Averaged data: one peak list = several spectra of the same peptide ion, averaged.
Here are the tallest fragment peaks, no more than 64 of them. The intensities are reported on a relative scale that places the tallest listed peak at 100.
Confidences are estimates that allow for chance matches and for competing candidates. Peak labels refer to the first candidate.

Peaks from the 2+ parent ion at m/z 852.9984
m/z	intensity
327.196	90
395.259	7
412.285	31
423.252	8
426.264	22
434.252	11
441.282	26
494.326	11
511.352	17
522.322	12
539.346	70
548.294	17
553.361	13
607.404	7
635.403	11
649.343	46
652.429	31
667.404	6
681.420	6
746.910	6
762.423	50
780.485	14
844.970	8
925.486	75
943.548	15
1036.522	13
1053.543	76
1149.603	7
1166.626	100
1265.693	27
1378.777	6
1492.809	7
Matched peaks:
434.252: y4
548.294: y5 +N
649.343: y6 +T
762.423: y7 +L
925.486: y8 +Y
1053.543: y9 +Q
1166.626: y10 +L
1265.693: y11 +V
1378.777: y12 +L
1492.809: y13 +N
746.910: y13²⁺
327.196: b3 +VIN
539.346: b5 +LV
652.429: b6 +L
780.485: b7 +Q
943.548: b8 +Y
1036.522: y9-NH3
1149.603: y10-NH3
423.252: b4-NH3
522.322: b5-NH3
635.403: b6-NH3
511.352: a5
Leading candidate: VINLVLQYLTNSVTK, firm
Chemical formula: C78H133N19O23
Calculated monoisotopic mass: 1703.9822 Da

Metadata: The sample was obtained from Zea mays. Fragmented using CID.